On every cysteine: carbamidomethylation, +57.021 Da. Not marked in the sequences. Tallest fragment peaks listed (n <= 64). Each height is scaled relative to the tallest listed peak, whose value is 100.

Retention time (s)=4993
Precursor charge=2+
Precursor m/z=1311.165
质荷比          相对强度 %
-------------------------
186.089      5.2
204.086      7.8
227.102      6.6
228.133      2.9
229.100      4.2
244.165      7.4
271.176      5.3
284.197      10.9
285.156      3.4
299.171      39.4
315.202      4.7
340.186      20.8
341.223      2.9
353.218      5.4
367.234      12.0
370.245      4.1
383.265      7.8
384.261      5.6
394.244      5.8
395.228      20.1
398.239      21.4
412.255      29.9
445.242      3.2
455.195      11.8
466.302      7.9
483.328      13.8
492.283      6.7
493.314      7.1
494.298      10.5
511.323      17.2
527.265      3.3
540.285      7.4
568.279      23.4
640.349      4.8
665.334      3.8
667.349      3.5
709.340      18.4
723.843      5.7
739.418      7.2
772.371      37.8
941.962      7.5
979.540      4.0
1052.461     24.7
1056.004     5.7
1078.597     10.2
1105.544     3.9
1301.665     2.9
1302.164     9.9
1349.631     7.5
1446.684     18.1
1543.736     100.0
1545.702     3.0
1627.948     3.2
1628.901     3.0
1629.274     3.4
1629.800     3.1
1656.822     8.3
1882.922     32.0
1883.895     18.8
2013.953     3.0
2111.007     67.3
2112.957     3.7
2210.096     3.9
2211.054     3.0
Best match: QGIIVPMPELPPPTVPMDYNWAR, 99%
Mods: none | Calculated monoisotopic mass: 2620.3182 Da | Explained intensity: 80% | Organism: Psylliodes chrysocephalus | Measured neutral mass: 2620.315 Da | Order taken from the database: Q1-G2, P8-E9, P13-V15, P16-D18, Y19-R23
Fragment assignments: [(186.09, "b2"), (227.10, "internal PE"), (229.10, "internal PM"), (271.18, "a3"), (284.20, "internal GII"), (299.17, "b3"), (340.19, "internal PEL"), (383.27, "internal GIIV"), (384.26, "a4"), (394.24, "b4-H2O"), (395.23, "b4-NH3"), (412.26, "b4"), (455.20, "internal PMPE"), (483.33, "a5"), (492.28, "internal PPPTV"), (493.31, "b5-H2O"), (494.30, "b5-NH3"), (511.32, "b5"), (568.28, "internal PMPEL"), (665.33, "internal PMPELP"), (709.34, "y5"), (723.84, "y12^2"), (739.42, "b7"), (772.37, "y13^2"), (941.96, "y16^2"), (1052.46, "y8"), (1056.00, "y18^2"), (1078.60, "b10"), (1105.54, "y19^2"), (1302.16, "parent-H2O^2"), (1349.63, "y11"), (1446.68, "y12"), (1543.74, "y13"), (1656.82, "y14"), (1882.92, "y16"), (2013.95, "y17"), (2111.01, "y18")]

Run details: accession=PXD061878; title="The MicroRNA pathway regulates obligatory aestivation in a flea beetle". The sample was obtained from Psylliodes chrysocephalus. The sample: material: whole body, adult females (pool of 4). The enzyme used for digestion was trypsin. Spectra were recorded on Q Exactive using HCD fragmentation.